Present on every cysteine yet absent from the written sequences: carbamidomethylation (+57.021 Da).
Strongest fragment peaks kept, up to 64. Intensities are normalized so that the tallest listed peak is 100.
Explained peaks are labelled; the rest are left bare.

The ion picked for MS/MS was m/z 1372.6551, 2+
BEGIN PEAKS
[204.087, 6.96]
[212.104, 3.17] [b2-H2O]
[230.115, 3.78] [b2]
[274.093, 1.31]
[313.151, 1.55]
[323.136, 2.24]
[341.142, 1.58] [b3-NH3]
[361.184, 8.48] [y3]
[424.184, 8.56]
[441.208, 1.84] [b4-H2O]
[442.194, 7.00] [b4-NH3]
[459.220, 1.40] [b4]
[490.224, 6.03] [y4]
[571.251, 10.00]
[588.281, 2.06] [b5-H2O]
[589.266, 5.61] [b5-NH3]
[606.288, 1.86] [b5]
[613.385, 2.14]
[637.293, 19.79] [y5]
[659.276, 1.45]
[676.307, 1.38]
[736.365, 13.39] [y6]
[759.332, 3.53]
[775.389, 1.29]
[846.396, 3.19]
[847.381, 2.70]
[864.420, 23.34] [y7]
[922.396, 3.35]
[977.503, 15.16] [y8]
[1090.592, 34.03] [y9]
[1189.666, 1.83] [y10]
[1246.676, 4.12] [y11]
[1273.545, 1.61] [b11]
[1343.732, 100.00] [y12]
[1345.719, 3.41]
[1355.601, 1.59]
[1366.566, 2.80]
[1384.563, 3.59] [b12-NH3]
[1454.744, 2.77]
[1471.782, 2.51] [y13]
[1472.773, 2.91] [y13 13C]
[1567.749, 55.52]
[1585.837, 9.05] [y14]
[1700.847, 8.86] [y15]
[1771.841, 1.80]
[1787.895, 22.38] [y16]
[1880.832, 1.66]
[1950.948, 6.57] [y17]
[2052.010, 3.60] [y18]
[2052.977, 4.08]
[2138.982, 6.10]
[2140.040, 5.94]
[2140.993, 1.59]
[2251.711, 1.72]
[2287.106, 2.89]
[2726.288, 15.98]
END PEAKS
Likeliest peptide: QTQTFSTYSDNQPGVLIQVFEGER - 99%
Molecular formula: C120H182N32O42 | Mass error: -4.8 ppm | Explained intensity: 67% | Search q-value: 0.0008 | Protein: Heat shock cognate 71 kDa protein (hsp70.2, B0UXR9) | Position in protein: 426-449 | Residues the ladder does not order: Q1-T2, Q3-T4, G22-R24

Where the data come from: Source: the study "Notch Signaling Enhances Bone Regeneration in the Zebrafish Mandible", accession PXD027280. The sample is from Danio rerio. The sample: material: regenerating mandible tissue. The digestion used trypsin. Mass spectrometer: Q Exactive HF. Fragments with a clear isotope pattern were recalculated as singly charged ions.